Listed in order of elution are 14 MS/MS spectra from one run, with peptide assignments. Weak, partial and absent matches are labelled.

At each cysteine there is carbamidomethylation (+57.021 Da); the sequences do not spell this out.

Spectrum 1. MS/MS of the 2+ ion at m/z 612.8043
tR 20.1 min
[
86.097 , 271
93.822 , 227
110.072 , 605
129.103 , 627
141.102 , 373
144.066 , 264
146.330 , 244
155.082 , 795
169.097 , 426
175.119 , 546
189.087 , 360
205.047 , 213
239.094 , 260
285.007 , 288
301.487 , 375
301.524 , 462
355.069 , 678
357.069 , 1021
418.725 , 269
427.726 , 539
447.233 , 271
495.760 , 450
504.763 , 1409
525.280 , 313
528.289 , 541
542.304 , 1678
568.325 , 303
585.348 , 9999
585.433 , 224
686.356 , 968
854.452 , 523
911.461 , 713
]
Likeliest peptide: DTPGPAGTGGPAAR, 0.90
Mods: none
Precursor error: +3.7 ppm
Explained intensity: 25%
Assigned peaks:
  175.12 y1
  189.09 a2
  418.73 y10-H2O++
  427.73 y10++
  447.23 y11-H2O++
  495.76 y12-H2O++
  504.76 y12++
  528.29 y6
  686.36 y8
  854.45 y10
  911.46 y11

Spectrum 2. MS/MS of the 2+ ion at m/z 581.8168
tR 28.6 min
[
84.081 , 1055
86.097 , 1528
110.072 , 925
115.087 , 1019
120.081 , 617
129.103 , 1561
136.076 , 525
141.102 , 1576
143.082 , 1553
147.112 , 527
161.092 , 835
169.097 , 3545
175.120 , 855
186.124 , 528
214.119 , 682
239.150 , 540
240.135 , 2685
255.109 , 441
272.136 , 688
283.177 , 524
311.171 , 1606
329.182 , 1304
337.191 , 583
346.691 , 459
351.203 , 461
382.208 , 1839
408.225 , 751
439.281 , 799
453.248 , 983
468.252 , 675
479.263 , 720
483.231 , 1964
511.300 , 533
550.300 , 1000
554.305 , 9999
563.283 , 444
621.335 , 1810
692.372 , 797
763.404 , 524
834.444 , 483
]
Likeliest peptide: unidentified

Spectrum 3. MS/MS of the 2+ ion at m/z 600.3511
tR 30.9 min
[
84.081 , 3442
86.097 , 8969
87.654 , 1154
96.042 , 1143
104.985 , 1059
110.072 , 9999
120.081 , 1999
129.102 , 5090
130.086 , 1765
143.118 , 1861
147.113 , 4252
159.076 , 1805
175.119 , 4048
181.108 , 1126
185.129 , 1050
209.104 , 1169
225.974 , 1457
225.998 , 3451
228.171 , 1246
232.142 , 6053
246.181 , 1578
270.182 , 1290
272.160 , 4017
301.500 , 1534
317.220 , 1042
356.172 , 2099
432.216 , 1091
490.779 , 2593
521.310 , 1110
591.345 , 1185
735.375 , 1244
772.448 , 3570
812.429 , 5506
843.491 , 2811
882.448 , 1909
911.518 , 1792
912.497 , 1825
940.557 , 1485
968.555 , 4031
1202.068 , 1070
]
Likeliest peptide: SAIVGALRAEGR, 0.65
Assigned peaks:
  86.10 imm. L/I
  159.08 b2
  175.12 y1
  185.13 internal AI
  232.14 y2
  270.18 internal IVG
  272.16 b3
  432.22 y4
  521.31 y10++
  591.35 prec-H2O++
  772.45 y7
  812.43 y8-NH3
  911.52 y9-NH3
  940.56 a10
  968.56 b10

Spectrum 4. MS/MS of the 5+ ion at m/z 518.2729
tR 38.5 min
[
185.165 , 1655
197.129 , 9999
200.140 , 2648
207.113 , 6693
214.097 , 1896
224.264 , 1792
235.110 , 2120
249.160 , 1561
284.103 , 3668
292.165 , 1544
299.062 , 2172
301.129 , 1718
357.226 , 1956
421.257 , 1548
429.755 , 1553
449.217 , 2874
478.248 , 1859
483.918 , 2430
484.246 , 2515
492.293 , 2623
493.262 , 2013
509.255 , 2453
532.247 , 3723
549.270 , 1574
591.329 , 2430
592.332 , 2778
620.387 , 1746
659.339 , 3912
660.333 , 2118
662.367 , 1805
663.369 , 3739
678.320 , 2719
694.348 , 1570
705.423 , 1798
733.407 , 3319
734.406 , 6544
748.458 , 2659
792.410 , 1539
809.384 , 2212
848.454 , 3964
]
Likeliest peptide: no reliable match

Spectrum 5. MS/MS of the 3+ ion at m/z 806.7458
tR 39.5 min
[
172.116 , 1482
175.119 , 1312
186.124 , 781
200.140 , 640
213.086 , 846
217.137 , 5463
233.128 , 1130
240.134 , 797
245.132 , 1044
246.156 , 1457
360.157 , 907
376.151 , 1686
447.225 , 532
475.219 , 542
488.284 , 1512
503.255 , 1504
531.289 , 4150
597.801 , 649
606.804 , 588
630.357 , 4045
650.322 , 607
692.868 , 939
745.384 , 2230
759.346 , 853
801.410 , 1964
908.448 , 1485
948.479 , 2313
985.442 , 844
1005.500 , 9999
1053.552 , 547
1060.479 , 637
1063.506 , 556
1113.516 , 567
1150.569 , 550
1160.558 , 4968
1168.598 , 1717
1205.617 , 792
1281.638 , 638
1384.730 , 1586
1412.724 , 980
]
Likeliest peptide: no peptide assigned

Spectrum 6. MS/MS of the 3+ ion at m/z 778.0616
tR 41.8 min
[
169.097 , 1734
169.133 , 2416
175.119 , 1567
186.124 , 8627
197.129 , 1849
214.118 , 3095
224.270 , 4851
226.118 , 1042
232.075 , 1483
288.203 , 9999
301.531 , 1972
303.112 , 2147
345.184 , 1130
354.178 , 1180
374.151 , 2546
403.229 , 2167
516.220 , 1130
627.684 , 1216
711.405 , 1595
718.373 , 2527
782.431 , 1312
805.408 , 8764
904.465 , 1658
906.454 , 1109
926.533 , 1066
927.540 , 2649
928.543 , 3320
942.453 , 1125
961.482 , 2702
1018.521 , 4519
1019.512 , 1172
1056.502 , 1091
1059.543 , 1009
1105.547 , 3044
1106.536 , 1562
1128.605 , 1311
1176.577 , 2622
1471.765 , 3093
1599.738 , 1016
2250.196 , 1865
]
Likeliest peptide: unknown

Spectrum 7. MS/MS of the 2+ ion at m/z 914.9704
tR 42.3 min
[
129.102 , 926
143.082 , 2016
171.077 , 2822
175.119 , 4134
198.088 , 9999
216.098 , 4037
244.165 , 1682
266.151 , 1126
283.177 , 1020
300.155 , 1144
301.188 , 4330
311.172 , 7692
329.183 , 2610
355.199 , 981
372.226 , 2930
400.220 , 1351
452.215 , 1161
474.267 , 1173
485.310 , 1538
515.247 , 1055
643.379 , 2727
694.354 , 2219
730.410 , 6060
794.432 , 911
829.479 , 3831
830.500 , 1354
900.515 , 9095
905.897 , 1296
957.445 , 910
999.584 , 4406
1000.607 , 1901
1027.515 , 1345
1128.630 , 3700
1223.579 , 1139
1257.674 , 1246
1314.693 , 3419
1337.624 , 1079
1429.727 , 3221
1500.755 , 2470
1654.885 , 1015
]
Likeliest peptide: unknown

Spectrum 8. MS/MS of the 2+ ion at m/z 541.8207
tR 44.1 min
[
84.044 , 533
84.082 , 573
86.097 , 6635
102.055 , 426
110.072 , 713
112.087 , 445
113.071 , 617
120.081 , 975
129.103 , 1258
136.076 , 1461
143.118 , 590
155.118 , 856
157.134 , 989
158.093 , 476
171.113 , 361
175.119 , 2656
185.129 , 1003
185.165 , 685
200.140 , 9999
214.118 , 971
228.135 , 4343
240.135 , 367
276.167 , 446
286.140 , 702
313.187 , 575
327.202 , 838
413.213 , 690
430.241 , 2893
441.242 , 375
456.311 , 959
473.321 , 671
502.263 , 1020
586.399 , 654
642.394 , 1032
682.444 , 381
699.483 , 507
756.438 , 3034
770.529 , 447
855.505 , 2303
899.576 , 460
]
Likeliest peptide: TELPPLRTR, 0.40
Assigned peaks:
  84.04 imm. E-H2O
  86.10 imm. L/I
  102.06 imm. E
  112.09 imm. R-NH3
  158.09 y1-NH3
  175.12 y1
  276.17 y2
  313.19 y5-NH3++
  441.24 b4
  642.39 y5

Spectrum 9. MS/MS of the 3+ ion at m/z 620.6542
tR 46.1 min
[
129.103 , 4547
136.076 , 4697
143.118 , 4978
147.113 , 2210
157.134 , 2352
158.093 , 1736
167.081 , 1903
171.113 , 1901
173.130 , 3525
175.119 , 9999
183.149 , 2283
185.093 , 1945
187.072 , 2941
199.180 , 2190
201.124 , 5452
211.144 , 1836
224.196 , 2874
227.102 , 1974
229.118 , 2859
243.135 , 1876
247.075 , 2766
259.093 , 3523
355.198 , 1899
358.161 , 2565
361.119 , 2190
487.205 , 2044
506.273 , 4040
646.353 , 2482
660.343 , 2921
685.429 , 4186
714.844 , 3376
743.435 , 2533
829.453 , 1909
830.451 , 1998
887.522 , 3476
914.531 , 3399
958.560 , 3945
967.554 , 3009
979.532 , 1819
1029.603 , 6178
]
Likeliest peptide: no reliable match

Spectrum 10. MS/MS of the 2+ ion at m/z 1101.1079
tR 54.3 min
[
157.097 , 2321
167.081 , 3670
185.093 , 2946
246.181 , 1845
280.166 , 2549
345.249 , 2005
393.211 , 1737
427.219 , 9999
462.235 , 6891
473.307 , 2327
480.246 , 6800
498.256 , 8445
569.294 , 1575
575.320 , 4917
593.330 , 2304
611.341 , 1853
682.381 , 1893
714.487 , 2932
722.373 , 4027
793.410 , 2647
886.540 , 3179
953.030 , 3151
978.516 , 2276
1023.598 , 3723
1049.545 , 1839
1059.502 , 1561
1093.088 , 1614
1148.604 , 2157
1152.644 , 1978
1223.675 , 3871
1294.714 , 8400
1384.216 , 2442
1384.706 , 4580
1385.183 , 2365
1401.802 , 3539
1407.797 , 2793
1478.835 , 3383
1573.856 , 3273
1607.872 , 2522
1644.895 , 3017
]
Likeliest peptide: no peptide assigned

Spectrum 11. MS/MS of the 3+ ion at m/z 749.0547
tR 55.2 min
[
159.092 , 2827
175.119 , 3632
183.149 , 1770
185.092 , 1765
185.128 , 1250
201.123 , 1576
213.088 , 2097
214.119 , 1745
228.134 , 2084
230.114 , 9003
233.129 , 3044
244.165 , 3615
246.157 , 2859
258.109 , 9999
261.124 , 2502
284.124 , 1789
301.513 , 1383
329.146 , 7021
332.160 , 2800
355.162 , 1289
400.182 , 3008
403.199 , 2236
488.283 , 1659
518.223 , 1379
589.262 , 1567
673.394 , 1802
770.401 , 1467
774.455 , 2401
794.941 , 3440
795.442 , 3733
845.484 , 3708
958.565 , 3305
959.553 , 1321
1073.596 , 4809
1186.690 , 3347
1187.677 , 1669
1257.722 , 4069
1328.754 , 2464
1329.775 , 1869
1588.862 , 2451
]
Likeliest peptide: none found

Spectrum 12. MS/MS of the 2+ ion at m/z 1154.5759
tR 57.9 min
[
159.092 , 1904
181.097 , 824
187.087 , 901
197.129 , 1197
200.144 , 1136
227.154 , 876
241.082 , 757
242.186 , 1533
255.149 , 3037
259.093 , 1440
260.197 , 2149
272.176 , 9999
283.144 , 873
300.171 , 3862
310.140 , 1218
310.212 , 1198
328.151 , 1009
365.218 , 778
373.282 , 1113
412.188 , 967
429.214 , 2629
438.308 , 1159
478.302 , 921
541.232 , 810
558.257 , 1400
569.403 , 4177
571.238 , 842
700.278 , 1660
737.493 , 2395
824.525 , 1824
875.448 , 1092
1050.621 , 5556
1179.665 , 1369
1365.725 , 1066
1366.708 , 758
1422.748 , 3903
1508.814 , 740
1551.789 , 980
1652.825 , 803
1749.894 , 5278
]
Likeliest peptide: unknown

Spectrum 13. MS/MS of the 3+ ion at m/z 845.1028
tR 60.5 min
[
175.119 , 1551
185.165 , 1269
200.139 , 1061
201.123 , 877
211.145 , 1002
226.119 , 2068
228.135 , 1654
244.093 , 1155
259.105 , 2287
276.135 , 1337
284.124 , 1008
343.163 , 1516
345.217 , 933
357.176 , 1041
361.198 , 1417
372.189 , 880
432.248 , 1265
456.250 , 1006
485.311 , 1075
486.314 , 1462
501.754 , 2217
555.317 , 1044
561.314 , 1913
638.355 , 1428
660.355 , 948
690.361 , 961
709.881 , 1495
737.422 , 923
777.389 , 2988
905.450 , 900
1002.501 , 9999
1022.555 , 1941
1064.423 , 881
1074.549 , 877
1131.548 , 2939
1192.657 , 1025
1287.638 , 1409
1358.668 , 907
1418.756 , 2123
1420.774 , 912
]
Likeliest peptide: none found
Seems to contain ions of: GSNLEFQLGYSHPILVEAPEGISFKVESPTK/4 at m/z 844.19, with b3 259.11, b4 372.19, y4 432.25, y6 660.36, y9 1022.56, y11 1192.66, y13 1418.76

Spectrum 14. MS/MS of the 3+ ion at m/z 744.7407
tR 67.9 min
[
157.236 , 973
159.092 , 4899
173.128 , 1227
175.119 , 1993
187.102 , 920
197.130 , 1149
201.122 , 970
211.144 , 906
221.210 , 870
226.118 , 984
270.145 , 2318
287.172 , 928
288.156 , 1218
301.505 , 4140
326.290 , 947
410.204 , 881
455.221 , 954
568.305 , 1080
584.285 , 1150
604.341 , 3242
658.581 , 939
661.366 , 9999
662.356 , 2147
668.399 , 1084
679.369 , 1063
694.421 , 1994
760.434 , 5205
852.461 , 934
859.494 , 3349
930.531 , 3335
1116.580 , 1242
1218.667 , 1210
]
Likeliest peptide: SSLASAALTAAATWAVVGGTTLGR, 0.90
Mods: none
Precursor error: +4.2 ppm
Explained intensity: 61%
Assigned peaks:
  159.09 imm. W
  173.13 internal SL-CO
  175.12 y1
  201.12 internal SL
  270.15 b3-H2O
  288.16 b3
  604.34 y6
  661.37 y7
  760.43 y8
  859.49 y9
  930.53 y10
  1116.58 b13

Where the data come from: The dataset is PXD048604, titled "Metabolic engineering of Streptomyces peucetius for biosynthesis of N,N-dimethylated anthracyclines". Biological source: Streptomyces peucetius subsp. caesius. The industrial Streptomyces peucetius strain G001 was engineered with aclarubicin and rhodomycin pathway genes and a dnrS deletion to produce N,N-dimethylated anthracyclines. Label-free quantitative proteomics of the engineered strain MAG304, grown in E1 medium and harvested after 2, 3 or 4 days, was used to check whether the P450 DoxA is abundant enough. The digestion used trypsin. Instrument = Q Exactive HF; fragmentation = HCD.